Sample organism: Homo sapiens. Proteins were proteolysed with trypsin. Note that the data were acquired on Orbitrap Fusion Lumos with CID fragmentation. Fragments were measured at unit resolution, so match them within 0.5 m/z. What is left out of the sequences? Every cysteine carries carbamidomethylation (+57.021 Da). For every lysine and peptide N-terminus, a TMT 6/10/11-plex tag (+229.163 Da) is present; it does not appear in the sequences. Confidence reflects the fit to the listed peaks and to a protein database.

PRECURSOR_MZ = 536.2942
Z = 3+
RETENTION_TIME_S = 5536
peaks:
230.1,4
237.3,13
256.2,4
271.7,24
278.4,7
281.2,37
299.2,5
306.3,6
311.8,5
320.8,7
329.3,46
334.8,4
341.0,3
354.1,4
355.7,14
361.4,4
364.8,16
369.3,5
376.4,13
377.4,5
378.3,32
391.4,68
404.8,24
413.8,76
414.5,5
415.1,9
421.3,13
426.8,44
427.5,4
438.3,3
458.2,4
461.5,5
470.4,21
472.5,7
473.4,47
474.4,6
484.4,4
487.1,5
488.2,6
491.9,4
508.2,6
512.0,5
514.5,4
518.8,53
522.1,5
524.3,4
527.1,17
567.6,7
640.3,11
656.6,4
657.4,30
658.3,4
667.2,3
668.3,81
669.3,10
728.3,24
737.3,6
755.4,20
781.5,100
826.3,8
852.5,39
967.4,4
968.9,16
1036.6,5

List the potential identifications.
MPPLIADS[+79.9663]PK (99%)

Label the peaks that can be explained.
237.3 = y2^2+; 271.7 = y3-H3PO4^2+; 320.8 = y3^2+; 329.3 = y4-H3PO4^2+; 364.8 = y5-H3PO4^2+; 376.4 = y1; 378.3 = y4^2+; 391.4 = b5^2+; 404.8 = y5-H2O^2+; 413.8 = y5^2+; 421.3 = y6-H3PO4^2+; 426.8 = b6^2+; 458.2 = b2; 470.4 = y6^2+; 473.4 = y2; 474.4 = y2 isotope; 484.4 = b7^2+; 518.8 = b8-H3PO4^2+; 527.1 = y7^2+; 640.3 = y3; 657.4 = y4-H3PO4; 658.3 = y4-H3PO4 isotope; 668.3 = b4; 669.3 = b4 isotope; 737.3 = y4-H2O; 755.4 = y4; 781.5 = b5; 852.5 = b6; 1036.6 = b8-H3PO4